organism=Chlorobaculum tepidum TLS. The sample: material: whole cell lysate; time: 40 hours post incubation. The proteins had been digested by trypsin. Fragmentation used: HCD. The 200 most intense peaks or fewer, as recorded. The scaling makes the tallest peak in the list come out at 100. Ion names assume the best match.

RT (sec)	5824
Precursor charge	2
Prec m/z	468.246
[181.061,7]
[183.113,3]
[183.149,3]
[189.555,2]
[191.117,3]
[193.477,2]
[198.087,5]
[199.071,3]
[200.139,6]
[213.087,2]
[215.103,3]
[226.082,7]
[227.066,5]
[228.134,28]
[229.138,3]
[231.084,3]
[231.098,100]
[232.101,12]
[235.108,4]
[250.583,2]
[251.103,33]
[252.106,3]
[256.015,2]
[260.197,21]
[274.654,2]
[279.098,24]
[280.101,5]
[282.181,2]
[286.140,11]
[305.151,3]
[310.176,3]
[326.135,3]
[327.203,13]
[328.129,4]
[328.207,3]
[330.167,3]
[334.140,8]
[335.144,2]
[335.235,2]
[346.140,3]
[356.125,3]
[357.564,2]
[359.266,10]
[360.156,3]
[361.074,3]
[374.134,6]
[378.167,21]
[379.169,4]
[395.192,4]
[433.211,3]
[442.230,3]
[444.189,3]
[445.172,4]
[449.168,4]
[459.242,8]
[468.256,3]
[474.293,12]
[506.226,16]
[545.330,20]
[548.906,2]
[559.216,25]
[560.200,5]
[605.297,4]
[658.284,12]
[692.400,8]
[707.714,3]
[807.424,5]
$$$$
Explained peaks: 260.197 y2, 359.266 y3, 474.293 y4, 545.330 y5, 692.400 y6, 807.424 y7, 226.082 b2-H2O, 227.066 b2-NH3, 374.134 b3-NH3, 444.189 b4-H2O, 445.172 b4-NH3, 559.216 b5-H2O, 560.200 b5-NH3, 658.284 b6-H2O, 459.242 p-H2O^2, 286.140 int. ADV, 334.140 int. DFA, 433.211 int. FADV, 449.168 int. DFAD, 335.144 int. DFA isotope
Top hit: QDFADVLK 99%
Modifications: none
Molecular formula: C42H66N10O14
Calculated mass: 934.4760 Da
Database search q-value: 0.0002
Protein: Methylthioribose-1-phosphate isomerase (mtnA, Q8KBH1)
Protein positions: 148-155
Observed mass: 934.477 Da
Probably co-isolated: DYVQVVPD (2+, m/z 467.73): 231.098 y2, 279.098 b2, 330.167 y3, 378.167 b3, 506.226 b4, 605.297 b5